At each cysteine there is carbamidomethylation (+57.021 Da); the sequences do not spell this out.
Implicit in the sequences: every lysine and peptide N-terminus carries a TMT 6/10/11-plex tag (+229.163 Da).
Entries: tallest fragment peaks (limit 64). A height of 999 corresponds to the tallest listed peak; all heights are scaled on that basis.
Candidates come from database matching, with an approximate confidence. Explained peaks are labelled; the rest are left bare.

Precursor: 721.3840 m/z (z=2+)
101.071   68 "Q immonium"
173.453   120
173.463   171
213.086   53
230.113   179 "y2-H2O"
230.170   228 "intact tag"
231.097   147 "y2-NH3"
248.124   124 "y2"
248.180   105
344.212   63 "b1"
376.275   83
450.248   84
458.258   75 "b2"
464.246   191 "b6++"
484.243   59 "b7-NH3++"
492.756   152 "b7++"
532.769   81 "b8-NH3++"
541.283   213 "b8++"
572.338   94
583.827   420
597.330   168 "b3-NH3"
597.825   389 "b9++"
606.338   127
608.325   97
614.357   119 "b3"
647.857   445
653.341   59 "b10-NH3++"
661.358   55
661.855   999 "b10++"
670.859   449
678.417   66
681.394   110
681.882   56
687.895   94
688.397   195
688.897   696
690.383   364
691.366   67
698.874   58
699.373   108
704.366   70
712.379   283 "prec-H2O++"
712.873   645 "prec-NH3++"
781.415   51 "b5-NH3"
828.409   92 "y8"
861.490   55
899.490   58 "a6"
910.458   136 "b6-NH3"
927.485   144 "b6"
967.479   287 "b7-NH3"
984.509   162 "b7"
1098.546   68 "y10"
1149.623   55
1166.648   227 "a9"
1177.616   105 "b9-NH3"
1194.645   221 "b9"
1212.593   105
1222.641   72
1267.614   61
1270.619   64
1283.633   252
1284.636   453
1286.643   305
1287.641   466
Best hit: NNRPSEGPLQT
Probability correct: 0.99
Runners-up: none in contention
Formula: C57[13C]4H101N18[15N]O21; Calculated monoisotopic mass: 1440.7524 Da; Precursor mass error: +0.7 ppm; Bond coverage: 8 of 10; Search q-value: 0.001; From protein: Clathrin heavy chain 1 (CLTC, Q00610); Residues: 572-582; Precursor neutral mass: 1440.753 Da

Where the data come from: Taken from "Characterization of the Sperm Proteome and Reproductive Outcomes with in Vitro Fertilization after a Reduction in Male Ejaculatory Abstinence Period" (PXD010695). Species of origin: Homo sapiens. For digestion, trypsin was used. Fragment spectra were generated by HCD and measured on Orbitrap Fusion.